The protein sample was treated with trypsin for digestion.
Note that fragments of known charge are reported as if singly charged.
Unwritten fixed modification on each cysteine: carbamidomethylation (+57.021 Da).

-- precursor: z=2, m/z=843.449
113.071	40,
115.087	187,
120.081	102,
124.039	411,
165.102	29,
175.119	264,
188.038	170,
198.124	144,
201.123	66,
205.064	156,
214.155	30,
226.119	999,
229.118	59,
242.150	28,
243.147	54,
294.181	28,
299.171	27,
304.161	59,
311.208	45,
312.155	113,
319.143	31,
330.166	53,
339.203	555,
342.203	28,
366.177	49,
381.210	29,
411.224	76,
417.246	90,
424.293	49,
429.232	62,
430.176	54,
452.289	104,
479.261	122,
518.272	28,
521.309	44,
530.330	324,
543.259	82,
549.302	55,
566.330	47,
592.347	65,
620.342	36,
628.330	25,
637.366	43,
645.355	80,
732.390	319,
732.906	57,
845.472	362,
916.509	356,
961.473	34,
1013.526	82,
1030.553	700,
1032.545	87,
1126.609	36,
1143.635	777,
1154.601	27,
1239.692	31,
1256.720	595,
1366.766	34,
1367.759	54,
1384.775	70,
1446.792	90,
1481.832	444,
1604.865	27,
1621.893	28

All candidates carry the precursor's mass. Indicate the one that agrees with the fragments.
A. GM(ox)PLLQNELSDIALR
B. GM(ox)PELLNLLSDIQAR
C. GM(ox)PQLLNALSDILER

C; GM(ox)PQLLNALSDILER. b and y ions with a match: 6 for A, 4 for B and 16 for C.

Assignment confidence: high
Annotation: 175.119: y1, 198.124: internal PQ-28, 201.123: internal LS, 205.064: b2, 214.155: internal QL-28, 226.119: internal PQ, 229.118: internal DI, 242.150: internal QL, 299.171: internal LNA, 304.161: y2, 339.203: internal PQL, 342.203: internal DIL, 366.177: b4-64, 417.246: y3, 429.232: internal LSDI, 430.176: b4, 452.289: internal PQLL, 479.261: b5-64, 530.330: y4, 543.259: b5, 566.330: internal PQLLN, 592.347: b6-64, 628.330: y5-17, 637.366: internal PQLLNA, 645.355: y5, 732.390: y6, 732.906: y13-17^2, 845.472: y7, 916.509: y8, 1013.526: y9-17, 1030.553: y9, 1126.609: y10-17, 1143.635: y10, 1239.692: y11-17, 1256.720: y11, 1366.766: y12-18, 1367.759: y12-17, 1384.775: y12, 1481.832: y13